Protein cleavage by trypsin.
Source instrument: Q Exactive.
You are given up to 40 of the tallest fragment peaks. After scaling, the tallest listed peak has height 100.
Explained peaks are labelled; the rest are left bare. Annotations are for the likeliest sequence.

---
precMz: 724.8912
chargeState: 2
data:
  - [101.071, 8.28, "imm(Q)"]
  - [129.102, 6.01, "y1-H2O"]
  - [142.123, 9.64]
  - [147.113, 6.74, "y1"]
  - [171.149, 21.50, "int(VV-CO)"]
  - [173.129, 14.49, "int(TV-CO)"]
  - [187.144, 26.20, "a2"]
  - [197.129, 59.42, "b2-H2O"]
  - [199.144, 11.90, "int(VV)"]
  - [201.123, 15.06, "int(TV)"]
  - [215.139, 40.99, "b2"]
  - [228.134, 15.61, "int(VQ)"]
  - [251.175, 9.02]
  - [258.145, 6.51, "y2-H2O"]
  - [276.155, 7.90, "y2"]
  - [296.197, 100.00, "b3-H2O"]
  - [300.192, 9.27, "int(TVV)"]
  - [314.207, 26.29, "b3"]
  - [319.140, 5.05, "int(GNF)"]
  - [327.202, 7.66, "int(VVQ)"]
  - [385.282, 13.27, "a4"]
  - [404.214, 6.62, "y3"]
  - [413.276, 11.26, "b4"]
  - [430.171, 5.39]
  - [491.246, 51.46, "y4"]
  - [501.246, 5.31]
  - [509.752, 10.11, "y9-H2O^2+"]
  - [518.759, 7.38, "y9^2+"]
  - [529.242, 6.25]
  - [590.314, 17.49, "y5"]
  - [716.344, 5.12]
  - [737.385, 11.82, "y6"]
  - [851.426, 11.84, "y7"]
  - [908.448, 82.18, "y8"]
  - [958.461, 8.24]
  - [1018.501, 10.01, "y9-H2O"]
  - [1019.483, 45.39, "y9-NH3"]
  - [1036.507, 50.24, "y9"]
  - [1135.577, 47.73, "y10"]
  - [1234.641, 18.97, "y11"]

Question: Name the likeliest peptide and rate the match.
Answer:
1. ITVVQGNFVSQEK [99%]

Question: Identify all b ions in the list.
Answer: b2, b3 and b4.

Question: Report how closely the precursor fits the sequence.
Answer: The theoretical value, m/z 724.8908, yields a relative error of +0.5 ppm.